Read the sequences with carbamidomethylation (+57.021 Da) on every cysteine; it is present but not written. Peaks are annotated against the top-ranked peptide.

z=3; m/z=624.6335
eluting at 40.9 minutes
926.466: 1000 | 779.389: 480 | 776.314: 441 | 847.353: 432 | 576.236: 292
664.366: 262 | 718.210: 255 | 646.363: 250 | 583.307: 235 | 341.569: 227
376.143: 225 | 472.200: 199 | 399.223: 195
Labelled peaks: 664.366 = y5; 779.389 = y6 +D; 926.466 = y7 +F; 576.236 = b5; 776.314 = b7 +AE; 847.353 = b8 +A; 646.363 = y5-H2O
Top hit: AP[+15.9949]DFEAEAVFDQEFIK (confidence 35%)
Observed mass: 1870.879 Da

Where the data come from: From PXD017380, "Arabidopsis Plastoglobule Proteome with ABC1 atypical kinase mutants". The sample analysed here came from Arabidopsis thaliana. Recorded for this sample: strain: Col-0; time: 2.5 weeks growth; medium: soil, 16 hour photoperiod. Peptides were generated by digestion with trypsin. Data acquired on Q Exactive.